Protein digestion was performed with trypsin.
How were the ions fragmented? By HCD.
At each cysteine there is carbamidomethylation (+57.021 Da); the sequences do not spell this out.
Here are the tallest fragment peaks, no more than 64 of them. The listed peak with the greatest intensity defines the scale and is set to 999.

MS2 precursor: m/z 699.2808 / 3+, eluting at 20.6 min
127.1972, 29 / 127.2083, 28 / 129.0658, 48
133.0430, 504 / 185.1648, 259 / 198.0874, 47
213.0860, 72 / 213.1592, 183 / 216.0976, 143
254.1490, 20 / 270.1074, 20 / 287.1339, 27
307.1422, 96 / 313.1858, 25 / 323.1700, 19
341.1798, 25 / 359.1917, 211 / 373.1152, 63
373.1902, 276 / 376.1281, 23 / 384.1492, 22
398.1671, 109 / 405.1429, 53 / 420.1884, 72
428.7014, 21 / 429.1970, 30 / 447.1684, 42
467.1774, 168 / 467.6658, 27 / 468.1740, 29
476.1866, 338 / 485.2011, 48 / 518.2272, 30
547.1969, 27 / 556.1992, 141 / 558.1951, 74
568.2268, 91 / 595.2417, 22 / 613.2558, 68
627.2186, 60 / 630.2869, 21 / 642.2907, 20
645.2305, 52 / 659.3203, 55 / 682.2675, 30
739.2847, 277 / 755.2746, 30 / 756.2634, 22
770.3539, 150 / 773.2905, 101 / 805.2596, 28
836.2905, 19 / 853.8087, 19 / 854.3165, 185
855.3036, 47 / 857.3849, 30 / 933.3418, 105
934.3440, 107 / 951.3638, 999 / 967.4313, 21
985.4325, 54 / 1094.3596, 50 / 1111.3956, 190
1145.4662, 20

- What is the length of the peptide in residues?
  It has 18 residues.

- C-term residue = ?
  Lysine, K.

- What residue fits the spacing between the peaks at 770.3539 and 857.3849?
  Subtraction gives 87.0310, which matches the residue mass of serine (S) (87.0320).

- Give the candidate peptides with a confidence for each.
  #1 IVCPDGQSQCPDGNTCCK	99%

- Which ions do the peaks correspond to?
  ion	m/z
C(cam) immonium	133.04
a2	185.16
int. QS-H2O	198.09
int. PD	213.09
b2	213.16
int. QS	216.10
int. PDG	270.11
y2	307.14
int. CPD	373.12
b3	373.19
int. SQC	376.13
int. PDGN	384.15
int. PDGQ	398.17
y3	467.18
y8-NH3²⁺	467.67
y8²⁺	476.19
int. PDGQS	485.20
y9-H2O²⁺	547.20
y9²⁺	556.20
y4	568.23
int. PDGQSQ	613.26
b6	642.29
int. PDGNTC	645.23
y5	682.27
y6	739.28
b7	770.35
y7-H2O	836.29
y15-NH3²⁺	853.81
y7	854.32
b8	857.38
y8-H2O	933.34
y8-NH3	934.34
y8	951.36
b9-H2O	967.43
b9	985.43
y9-NH3	1094.36
y9	1111.40
b10	1145.47

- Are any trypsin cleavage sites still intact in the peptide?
  Count: 0.

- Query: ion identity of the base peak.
  The peak at m/z 951.3638 is the ion y8, which here means the last 8 residues (PDGNTCCK), charge 1+.